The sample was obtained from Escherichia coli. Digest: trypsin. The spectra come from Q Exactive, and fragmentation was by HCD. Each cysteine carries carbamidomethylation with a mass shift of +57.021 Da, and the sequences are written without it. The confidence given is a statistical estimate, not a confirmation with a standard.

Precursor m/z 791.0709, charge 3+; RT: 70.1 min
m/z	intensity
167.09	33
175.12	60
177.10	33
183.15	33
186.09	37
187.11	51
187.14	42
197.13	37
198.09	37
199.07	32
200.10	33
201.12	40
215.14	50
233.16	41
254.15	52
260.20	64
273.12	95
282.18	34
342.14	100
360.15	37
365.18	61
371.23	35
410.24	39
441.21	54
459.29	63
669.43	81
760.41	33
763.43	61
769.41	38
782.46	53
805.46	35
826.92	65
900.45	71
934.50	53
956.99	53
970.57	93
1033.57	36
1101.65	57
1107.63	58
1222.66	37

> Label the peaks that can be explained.
260.20  y2+
459.29  y4+
669.43  y6+
970.57  y9+
1107.63  y10+
1222.66  y11+
769.41  y14++
826.92  y15++
900.45  y16++
956.99  y17++
273.12  b3+
360.15  b4+
371.23  y3-NH3+
760.41  y14-H2O++
342.14  b4-H2O+
441.21  b5-H2O+
186.09  GQ internal
187.11  SV internal
200.10  AQ internal
282.18  PLA internal
410.24  PLAQ internal

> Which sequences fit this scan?
SGQSVIFN[Deamidated]ESVDHGPFPLAQLK [0.98]

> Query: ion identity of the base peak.
Ion b4-H2O+ is the peak at m/z 342.14: the first 4 residues (SGQS), charge 1+ after loss of water.